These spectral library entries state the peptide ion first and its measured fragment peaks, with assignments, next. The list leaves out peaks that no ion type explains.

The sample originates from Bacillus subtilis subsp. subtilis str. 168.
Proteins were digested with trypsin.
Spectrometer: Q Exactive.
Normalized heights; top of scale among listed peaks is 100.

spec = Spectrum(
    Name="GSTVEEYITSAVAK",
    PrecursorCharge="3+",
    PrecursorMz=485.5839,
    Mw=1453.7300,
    moz=np.array([101.108, 102.055, 117.066, 129.102, 136.076, 145.061, 159.113, 200.139, 201.124, 218.151, 228.098, 242.114, 260.124, 317.219, 327.165, 358.161, 359.194, 388.255, 422.157, 456.213, 475.288, 576.335, 689.417]),
    I=np.array([4, 10, 8, 59, 84, 9, 12, 3, 22, 31, 12, 7, 13, 12, 3, 7, 3, 13, 7, 3, 25, 100, 21]),
    annotation=["imm. K", "imm. E", "a2", "y1-H2O", "imm. Y", "b2", "y3++", "y2-H2O", "y2-NH3", "y2", "b3-H2O", "int TSA-H2O", "int TSA", "y3", "b4-H2O", "int VEE", "int TSAV", "y4", "int EEY", "b5-H2O", "y5", "y6", "y7"]
)
Assignment confidence: 99%